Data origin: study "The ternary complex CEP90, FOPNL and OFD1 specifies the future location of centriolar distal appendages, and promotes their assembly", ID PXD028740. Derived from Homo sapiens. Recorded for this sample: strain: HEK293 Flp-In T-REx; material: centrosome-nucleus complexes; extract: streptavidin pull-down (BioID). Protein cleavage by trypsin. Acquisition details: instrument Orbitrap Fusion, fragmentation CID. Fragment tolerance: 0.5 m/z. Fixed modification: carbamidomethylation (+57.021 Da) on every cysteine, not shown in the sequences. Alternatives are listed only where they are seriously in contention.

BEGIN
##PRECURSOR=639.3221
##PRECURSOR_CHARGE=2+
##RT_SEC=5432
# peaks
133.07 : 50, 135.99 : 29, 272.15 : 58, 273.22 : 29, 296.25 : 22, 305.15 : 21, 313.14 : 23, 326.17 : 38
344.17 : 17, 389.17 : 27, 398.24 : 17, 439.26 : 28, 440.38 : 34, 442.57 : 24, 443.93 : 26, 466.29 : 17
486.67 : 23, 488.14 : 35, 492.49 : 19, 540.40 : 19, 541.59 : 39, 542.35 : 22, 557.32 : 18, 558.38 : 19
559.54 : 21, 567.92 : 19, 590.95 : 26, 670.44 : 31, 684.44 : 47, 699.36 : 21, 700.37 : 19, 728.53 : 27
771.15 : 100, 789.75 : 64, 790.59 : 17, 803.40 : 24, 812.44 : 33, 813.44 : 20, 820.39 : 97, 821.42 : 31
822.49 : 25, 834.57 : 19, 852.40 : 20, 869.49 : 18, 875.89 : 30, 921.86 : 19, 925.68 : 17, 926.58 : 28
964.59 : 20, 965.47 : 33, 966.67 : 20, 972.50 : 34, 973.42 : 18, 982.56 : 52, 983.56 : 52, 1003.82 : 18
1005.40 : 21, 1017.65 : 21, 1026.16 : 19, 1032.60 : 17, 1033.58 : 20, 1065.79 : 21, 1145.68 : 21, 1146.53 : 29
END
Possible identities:
- IGAAIQEELGYN (98%)
PTMs: none
Backbone bonds with an ion: 6 of 11
Source protein: Nucleolar protein 56 (NOP56, O00567)
Precursor neutral mass: 1276.630 Da
Ions assigned:
  982.56 b_10+
  133.07 y_1+
  965.47 y_8+
  812.44 b_8+
  135.99 Y immonium
  1146.53 y_11-H2O+
  313.14 b_4+
  296.25 y_2+
  1145.68 b_11+
  813.44 b_8+ isotope
  964.59 b_10-H2O+
  852.40 y_7+
  966.67 y_8+ isotope
  466.29 y_4+
  925.68 b_9+
  398.24 a_5+